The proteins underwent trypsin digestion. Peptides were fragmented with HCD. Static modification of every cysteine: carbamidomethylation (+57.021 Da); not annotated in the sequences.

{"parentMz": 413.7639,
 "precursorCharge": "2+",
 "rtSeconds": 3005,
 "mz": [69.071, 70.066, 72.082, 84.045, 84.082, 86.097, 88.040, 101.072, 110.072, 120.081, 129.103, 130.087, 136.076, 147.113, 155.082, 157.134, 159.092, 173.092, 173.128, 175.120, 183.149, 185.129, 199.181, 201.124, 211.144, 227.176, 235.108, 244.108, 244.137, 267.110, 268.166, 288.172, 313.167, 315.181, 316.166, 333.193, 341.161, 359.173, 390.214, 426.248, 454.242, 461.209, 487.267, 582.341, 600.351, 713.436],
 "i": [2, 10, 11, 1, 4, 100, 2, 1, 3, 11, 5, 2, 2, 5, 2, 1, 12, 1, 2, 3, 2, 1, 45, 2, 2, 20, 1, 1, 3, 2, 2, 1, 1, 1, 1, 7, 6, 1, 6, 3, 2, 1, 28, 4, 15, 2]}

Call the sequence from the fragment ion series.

Since the precursor at m/z 413.7639 has charge 2+, its neutral mass is 825.513 Da.

In the y series, reading runs from the C-terminus and begins at water plus a proton (19.018):
y1 147.113: +128.095 = K
y2 333.193: +186.080 = W
y3 390.214: +57.021 = G
y4 487.267: +97.053 = P
y5 600.351: +113.084 = L/I
y6 713.436: +113.085 = L/I
Going from the last y ion to the whole peptide (MH+): 113.08 = L/I

Matched peptide: LILPGWK. Calculated mass: 825.511 Da. The steps do not tell L from I, so the letters chosen there are not shown by the ladders.

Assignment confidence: 99%
Fragment matches:
y1 +K	147.113
y2 +W	333.193
y3 +G	390.214
y4 +P	487.267
y4^2	244.137
y5 +L	600.351
y6 +I	713.436
b2 +LI	227.176
y1-18	129.103
y1-17	130.087
y2-18	315.181
y2-17	316.166
a2	199.181
internal PG	155.082
internal LP-28	183.149
internal LP	211.144
internal GW	244.108
internal LPG	268.166
internal PGW	341.161
internal LPGW	454.242
imm P	70.066
imm K-17	84.082
imm L/I	86.097
imm W	159.092